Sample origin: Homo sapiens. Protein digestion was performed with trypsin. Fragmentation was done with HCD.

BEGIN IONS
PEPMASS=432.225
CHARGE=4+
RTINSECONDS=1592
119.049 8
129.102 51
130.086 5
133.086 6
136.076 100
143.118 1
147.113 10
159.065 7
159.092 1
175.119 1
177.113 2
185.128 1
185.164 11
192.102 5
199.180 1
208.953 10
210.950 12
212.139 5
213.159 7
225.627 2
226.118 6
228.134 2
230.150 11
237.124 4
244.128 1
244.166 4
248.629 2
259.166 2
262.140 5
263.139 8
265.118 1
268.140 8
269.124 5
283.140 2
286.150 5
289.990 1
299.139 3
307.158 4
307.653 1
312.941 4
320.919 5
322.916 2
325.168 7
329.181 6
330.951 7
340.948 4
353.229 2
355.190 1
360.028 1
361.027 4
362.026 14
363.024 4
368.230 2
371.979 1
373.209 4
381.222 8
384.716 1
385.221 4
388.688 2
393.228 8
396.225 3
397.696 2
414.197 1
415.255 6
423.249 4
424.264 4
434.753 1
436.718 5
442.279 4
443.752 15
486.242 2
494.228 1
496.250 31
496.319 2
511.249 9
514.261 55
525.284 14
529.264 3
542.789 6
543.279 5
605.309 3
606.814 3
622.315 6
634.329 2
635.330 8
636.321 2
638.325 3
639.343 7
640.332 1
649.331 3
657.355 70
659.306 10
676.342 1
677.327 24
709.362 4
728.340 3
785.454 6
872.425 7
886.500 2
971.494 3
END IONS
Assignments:
147.11  y1 +K
262.14  y2 +D
657.36  y6
329.18  y6++
785.45  y7 +K
393.23  y7++
886.50  y8 +T
443.75  y8++
525.28  y9++ +Y
606.81  y10++ +Y
286.15  b2 +ER
514.26  b4 +LD
677.33  b5 +Y
129.10  y1-H2O
130.09  y1-NH3
244.13  y2-H2O
543.28  y5-NH3
639.34  y6-H2O
640.33  y6-NH3
384.72  y7-NH3++
268.14  b2-H2O
269.12  b2-NH3
381.22  b3-H2O
496.25  b4-H2O
248.63  b4-H2O++
649.33  a5
212.14  int TK-H2O
226.12  int PQ
230.15  int TK
237.12  int YT-CO
265.12  int YT
283.14  int PQG
385.22  int RLD
396.23  int PQGL
414.20  int QGLD
511.25  int PQGLD
136.08  immonium Y
Call: ERLDYYTKPQGLDK
Assignment confidence: 99%
Modifications: none
Formula: C77H120N20O25
Monoisotopic mass: 1724.8733 Da
Explained intensity: 66%
From protein: Ankyrin repeat and MYND domain-containing protein 2 (ANKMY2, Q8IV38)
Protein positions: 139-152
Organism: Homo sapiens
Observed mass: 1724.871 Da